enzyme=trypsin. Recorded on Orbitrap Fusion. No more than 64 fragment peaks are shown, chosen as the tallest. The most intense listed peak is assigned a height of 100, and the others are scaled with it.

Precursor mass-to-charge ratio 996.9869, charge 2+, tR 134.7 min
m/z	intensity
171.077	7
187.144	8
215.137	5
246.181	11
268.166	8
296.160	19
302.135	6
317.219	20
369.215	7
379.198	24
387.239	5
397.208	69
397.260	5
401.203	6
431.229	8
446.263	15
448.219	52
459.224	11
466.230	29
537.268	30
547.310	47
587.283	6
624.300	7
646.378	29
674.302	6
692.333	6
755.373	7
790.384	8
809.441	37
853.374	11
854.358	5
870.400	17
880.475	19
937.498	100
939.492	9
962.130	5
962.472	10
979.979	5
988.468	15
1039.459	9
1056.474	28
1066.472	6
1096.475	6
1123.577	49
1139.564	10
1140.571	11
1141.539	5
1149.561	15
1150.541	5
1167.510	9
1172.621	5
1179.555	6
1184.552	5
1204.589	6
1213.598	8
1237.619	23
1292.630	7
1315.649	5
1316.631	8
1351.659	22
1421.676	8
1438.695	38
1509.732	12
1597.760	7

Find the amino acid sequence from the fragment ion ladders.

The precursor ion at m/z 996.9869 carries charge 2+, so its neutral mass is 1991.959 Da.

The y ladder begins at 19.018 (water plus a proton) and is read from the C-terminus:
y2 246.181: +227.163 = tentatively K + V, order unknown
y3 317.219: +71.038 = A
y4 446.263: +129.044 = E
y5 547.310: +101.047 = T
y6 646.378: +99.068 = V
y7 809.441: +163.063 = Y
y8 880.475: +71.034 = A
y9 937.498: +57.023 = G
y10 1123.577: +186.079 = W
y11 1237.619: +114.042 = N
y12 1351.659: +114.040 = N
y13 1438.695: +87.036 = S
y14 1509.732: +71.037 = A
The last y ion falls 483.23 short of MH+, which corresponds to a gap, left open

b fragments, read from the N-terminus, starting with one proton (1.007):
b(n) 296.160: +295.153 = a gap, left open
b(n) 397.208: +101.048 = T
b(n) 870.400: +473.192 = a gap, left open
b(n) 1056.474: +186.074 = W

Given the precursor mass, the b ion at 397.208 and the y ion at 1509.732 break bonds that are 87.03 apart: S

Partial sequence: [295.153 Da]TSASNNWGAYVTEA[227.163 Da].

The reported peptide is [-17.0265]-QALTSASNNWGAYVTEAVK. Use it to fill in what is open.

295.153: [-17.0265]-QAL, 295.153 by calculation
227.163: VK, 227.163 by calculation
Calculated mass 1991.959 Da; observed 1991.959 Da.

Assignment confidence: confident, 99%
Fragment ions: 187.144 int(LT-CO), 215.137 int(LT), 246.181 y2, 268.166 a3, 296.160 b3, 302.135 int(TEA), 317.219 y3, 369.215 a4, 379.198 b4-H2O, 397.208 b4, 401.203 int(VTEA), 446.263 y4, 466.230 b5-H2O, 537.268 b6-H2O, 547.310 y5, 624.300 b7-H2O, 646.378 y6, 755.373 y14^2, 809.441 y7, 853.374 b9-NH3, 870.400 b9, 880.475 y8, 937.498 y9, 988.468 prec-NH3^2, 1039.459 b10-NH3, 1056.474 b10, 1096.475 b11-NH3, 1123.577 y10, 1167.510 b12-NH3, 1237.619 y11, 1351.659 y12, 1421.676 y13-NH3, 1438.695 y13, 1509.732 y14